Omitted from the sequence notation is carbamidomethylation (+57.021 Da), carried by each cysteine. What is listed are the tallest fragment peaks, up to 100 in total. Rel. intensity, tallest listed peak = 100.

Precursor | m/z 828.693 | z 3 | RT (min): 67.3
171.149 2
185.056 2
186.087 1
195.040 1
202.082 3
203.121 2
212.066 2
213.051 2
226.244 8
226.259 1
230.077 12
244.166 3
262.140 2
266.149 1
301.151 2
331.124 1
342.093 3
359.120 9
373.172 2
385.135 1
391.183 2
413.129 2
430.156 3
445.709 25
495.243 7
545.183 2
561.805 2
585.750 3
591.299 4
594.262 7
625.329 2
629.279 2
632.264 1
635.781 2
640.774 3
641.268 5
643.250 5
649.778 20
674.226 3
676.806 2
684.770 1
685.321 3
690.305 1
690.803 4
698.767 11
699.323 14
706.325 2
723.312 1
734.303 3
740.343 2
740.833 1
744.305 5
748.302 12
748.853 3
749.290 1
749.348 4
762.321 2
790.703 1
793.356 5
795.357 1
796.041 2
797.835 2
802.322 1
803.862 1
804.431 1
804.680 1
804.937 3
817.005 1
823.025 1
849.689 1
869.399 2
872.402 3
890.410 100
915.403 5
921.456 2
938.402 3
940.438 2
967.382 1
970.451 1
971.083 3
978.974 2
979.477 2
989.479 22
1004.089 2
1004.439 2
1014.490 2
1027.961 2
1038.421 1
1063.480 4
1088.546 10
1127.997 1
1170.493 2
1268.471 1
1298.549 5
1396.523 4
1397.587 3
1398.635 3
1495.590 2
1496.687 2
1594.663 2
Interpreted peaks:
* 262.140 = y_2
* 391.183 = y_3
* 591.299 = y_5
* 706.325 = y_6
* 793.356 = y_7
* 890.410 = y_8
* 445.709 = y_8++
* 989.479 = y_9
* 495.243 = y_9++
* 1088.546 = y_10
* 970.451 = y_17++
* 1027.961 = y_18++
* 1063.480 = y_19++
* 1127.997 = y_20++
* 230.077 = b_2
* 359.120 = b_3
* 430.156 = b_4
* 545.183 = b_5
* 674.226 = b_6
* 802.322 = b_7
* 915.403 = b_8
* 1268.471 = b_11
* 1396.523 = b_12
* 698.767 = b_12++
* 1495.590 = b_13
* 748.302 = b_13++
* 1594.663 = b_14
* 797.835 = b_14++
* 373.172 = y_3-H2O
* 872.402 = y_8-H2O
* 921.456 = y_17-H3PO4++
* 978.974 = y_18-H3PO4++
* 1014.490 = y_19-H3PO4++
* 212.066 = b_2-H2O
* 213.051 = b_2-NH3
* 342.093 = b_3-NH3
* 413.129 = b_4-NH3
* 1170.493 = b_11-H3PO4
* 585.750 = b_11-H3PO4++
* 1298.549 = b_12-H3PO4
* 649.778 = b_12-H3PO4++
* 1496.687 = b_14-H3PO4
* 748.853 = b_14-H3PO4++
* 202.082 = a_2
* 331.124 = a_3
* 796.041 = prec-H3PO4+++
* 823.025 = prec-NH3+++
* 186.087 = internal GQ
* 629.279 = internal PSDSLE
* 749.348 = b_14-H3PO4++ 13C
* 979.477 = y_18-H3PO4++ 13C
Match: DNEADEKIS(ph)EGQVVPSDSLEDK
Estimated confidence: 99%
PTMs: phosphorylation on S9
Formula: C98H159N26O47P
Cleavages seen: 16 of 21
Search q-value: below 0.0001
Observed mass: 2483.057 Da
Residues the ladder does not order: D1-N2, S9-G11, S18-L19, D21-K22

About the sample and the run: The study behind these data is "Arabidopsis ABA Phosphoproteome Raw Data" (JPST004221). The sample under study is from Arabidopsis thaliana. Digest: trypsin. These are HCD spectra acquired on Q Exactive.